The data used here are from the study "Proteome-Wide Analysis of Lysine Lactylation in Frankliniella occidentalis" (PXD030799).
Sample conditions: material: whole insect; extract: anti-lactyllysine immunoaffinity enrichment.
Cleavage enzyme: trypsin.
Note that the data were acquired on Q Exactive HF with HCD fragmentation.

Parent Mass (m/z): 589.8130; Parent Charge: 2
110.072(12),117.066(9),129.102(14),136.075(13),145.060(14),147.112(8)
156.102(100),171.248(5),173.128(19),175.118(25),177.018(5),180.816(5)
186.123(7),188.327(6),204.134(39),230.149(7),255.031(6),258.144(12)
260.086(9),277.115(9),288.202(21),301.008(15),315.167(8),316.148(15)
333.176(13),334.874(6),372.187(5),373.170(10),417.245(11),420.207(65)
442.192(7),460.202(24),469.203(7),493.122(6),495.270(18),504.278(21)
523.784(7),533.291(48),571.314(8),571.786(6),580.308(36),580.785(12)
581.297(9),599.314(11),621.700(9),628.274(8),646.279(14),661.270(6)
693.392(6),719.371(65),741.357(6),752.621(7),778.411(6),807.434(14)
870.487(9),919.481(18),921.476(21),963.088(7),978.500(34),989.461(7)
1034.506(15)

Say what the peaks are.
y4 at 580.31; y8 at 978.50; y1 at 175.12; y2 at 288.20; y7 at 921.48; a1 at 173.13; y6 at 807.43; imm(Y) at 136.08; b2 at 258.14; b5 at 599.31; y3 at 417.25; p-NH3^2+ at 581.30; b4-NH3 at 469.20; a2 at 230.15; y5 at 693.39; b3 at 372.19

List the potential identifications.
K[+72.0211]GNNIYEIR
Confidence: 90%
Also possible: none

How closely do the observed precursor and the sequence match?
m/z calculated: 589.8118. Resulting error: +2.0 ppm.

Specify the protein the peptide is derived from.
Protein NipSnap (LOC113205748, A0A6J1S7V7, Frankliniella occidentalis), residues 176 to 184.